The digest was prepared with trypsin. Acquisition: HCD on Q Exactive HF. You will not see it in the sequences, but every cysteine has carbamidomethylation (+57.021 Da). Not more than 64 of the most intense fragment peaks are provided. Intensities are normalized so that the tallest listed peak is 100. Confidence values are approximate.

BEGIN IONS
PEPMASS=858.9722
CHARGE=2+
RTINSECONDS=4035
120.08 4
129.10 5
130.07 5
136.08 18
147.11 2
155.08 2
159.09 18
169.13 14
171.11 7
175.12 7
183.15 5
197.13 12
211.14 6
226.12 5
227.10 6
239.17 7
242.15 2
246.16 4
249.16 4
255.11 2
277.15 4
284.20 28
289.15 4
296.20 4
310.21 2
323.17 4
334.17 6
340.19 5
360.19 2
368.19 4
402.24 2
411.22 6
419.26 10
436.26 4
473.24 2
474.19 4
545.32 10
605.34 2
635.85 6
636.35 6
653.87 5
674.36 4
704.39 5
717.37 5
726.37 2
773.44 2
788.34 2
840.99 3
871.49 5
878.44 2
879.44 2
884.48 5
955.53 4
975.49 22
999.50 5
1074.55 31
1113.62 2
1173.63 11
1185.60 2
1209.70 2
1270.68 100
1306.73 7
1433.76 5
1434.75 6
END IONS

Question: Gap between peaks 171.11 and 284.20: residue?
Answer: The residue mass of leucine or isoleucine (L/I) is 113.08, which matches the gap of 113.09.

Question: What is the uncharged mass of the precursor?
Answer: Subtract 1.00728 from the m/z and multiply the result by 2: 1715.930 Da.

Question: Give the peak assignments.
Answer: 175.12 y1 +R | 246.16 y2 +A | 545.32 y4 +WI | 674.36 y5 +E | 773.44 y6 +V | 975.49 y8 +DS | 1074.55 y9 +V | 1173.63 y10 +V | 1270.68 y11 +P | 635.85 y11++ | 717.37 y12++ +Y | 171.11 b2 +LG | 284.20 b3 +L | 169.13 int. PV-CO | 197.13 int. PV | 249.16 int. LY-CO | 277.15 int. LY | 296.20 int. PVV | 334.17 int. GLY | 411.22 int. PVVD | 136.08 imm(Y) | 159.09 imm(W) | 636.35 y11++ iso1

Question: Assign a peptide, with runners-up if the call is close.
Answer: LGLYPVVDSVEWIAR, 99%

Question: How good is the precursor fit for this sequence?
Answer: The calculated m/z is 858.9696, so the error is +3.0 ppm.

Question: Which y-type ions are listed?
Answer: y1, y2, y4, y5, y6, y8, y9, y10, y11 and y12.